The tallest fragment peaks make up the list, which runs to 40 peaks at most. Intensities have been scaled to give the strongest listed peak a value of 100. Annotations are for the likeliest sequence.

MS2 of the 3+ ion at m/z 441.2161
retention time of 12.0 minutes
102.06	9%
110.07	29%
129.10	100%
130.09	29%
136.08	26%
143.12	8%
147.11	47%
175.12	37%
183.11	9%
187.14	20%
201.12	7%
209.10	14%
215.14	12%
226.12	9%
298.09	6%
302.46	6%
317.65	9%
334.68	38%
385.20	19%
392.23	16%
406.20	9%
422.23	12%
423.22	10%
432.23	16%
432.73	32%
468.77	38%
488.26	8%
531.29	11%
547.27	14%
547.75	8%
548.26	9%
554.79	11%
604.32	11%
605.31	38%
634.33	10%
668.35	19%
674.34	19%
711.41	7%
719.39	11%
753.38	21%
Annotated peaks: y1 147.11; y5 547.27; y9^2 547.75; y1-H2O 129.10; y1-NH3 130.09; immonium E 102.06; immonium H 110.07
Possible sequences:
1. LNHC[+57.0215]HLAEAEK - highly likely, 90%
Modifications: carbamidomethylation on C4 | Monoisotopic mass: 1320.6245 Da | Precursor mass error: +1.5 ppm | Matched intensity: 31% | Backbone bonds with an ion: 3 of 10 | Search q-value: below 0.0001 | Protein: CNH domain-containing protein (A0A7M7QFT9) | Neutral mass: 1320.626 Da | Order not shown by the fragments: L1-N2, H3-L6, A7-E10

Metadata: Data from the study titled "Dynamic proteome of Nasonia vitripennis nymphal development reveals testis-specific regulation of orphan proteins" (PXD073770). Sample: Nasonia vitripennis. Peptides were produced with trypsin as the protease. Instrument of acquisition: Q Exactive HF.